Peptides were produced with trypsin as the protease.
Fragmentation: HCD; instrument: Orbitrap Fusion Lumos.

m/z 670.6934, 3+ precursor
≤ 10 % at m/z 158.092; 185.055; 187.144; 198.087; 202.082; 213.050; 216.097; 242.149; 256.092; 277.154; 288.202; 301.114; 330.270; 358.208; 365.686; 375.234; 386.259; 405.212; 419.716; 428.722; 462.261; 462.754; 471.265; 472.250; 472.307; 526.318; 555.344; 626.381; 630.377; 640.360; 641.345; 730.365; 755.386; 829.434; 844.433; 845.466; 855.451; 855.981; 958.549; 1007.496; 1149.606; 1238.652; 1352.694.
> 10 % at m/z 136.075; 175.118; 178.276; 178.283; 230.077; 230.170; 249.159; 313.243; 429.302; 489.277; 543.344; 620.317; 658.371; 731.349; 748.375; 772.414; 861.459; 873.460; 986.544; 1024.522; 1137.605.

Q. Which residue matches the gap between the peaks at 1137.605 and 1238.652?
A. The distance between the peaks is 101.047, which fits the residue mass of threonine (T), 101.048.

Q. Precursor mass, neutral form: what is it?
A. From (m/z − 1.00728) × 3 we get 2009.058 Da.

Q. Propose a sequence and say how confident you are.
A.
* DNAK(+229.16)NTLYLQMNSLR (prob. 99%)

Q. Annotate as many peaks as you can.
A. 175.118 y1, 288.202 y2, 375.234 y3, 489.277 y4, 620.317 y5, 748.375 y6, 861.459 y7, 1024.522 y8, 1137.605 y9, 1238.652 y10, 1352.694 y11, 230.077 b2, 301.114 b3, 658.371 b4, 772.414 b5, 873.460 b6, 986.544 b7, 1149.606 b8, 158.092 y1-NH3, 358.208 y3-NH3, 471.265 y4-H2O, 472.250 y4-NH3, 730.365 y6-H2O, 731.349 y6-NH3, 365.686 y6-H2O²⁺, 844.433 y7-NH3, 1007.496 y8-NH3, 213.050 b2-NH3, 640.360 b4-H2O, 641.345 b4-NH3, 755.386 b5-NH3, 855.451 b6-H2O, 428.722 b6-NH3²⁺, 202.082 a2, 630.377 a4, 845.466 a6, 958.549 a7, 198.087 int. NT-H2O, 216.097 int. NT, 242.149 int. LQ, 249.159 int. LY-CO, 277.154 int. LY, 405.212 int. YLQ, 429.302 int. AK(+229.16), 472.307 int. K(+229.16)N, 543.344 int. NAK(+229.16), 136.075 immonium Y, 230.170 intact tag

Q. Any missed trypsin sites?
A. The enzyme failed to cut after K4, giving a count of 1.

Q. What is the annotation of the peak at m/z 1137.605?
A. m/z 1137.605 is assigned as y9, that is, the last 9 residues (LYLQMNSLR), charge 1+.

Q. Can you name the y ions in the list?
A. y1, y2, y3, y4, y5, y6, y7, y8, y9, y10 and y11.

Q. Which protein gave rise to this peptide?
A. Ig-like domain-containing protein (A0A8I3P3U9, Canis lupus), residues 92 to 106 (shared; other genes: 155).